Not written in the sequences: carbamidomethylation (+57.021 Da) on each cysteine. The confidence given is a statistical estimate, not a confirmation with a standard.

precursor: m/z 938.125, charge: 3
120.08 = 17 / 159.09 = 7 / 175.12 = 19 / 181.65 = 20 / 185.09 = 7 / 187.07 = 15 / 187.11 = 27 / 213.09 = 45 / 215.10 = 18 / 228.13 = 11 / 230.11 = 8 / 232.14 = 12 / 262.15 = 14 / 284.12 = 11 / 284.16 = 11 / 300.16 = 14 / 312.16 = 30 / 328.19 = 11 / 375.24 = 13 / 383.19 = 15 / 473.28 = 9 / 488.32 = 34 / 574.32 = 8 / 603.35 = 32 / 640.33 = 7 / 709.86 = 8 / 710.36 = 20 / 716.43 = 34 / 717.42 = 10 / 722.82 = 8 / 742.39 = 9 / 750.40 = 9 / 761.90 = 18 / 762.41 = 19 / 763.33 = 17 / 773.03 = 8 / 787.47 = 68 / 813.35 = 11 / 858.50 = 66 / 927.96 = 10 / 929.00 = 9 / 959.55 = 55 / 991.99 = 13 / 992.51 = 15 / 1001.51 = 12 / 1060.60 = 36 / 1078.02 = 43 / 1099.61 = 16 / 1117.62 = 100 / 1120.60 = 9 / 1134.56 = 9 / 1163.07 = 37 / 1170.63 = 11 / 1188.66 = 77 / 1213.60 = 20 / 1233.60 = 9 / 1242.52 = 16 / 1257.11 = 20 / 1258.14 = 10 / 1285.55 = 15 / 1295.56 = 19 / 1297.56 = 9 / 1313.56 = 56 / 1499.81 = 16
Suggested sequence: EGLSTGLGDEGGFAPDVAGTTAALDLISR, carrying a sodium ion in place of a proton (+21.982 Da) at an undetermined site (prob. 90%)
Source protein: Enolase (eno, P9WNL1)
Protein positions: 195-223
Species: Mycobacterium tuberculosis
Neutral mass: 2811.353 Da
Ions assigned: [(120.08, "immonium F"), (175.12, "y1"), (185.09, "int PD-CO"), (187.07, "b2"), (187.11, "int DV-CO"), (213.09, "int PD"), (215.10, "int DV"), (228.13, "int GLG"), (230.11, "int AGT"), (262.15, "y2"), (284.12, "int APD"), (300.16, "b3"), (312.16, "int PDV"), (375.24, "y3"), (383.19, "int APDV"), (488.32, "y4"), (603.35, "y5"), (640.33, "b7-H2O"), (716.43, "y6"), (750.40, "y15++"), (787.47, "y7"), (858.50, "y8"), (959.55, "y9"), (991.99, "y20++"), (1060.60, "y10"), (1078.02, "y22++"), (1099.61, "y11-H2O"), (1117.62, "y11"), (1134.56, "y23++"), (1163.07, "y24++"), (1188.66, "y12"), (1213.60, "y25++"), (1242.52, "b13"), (1257.11, "y26++"), (1295.56, "b14-H2O"), (1313.56, "b14"), (1499.81, "y15")]

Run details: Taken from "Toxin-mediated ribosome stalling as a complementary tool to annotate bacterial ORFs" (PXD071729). The sample was obtained from Mycobacterium tuberculosis H37Rv. The enzyme used for digestion was trypsin. MS used: Orbitrap Eclipse.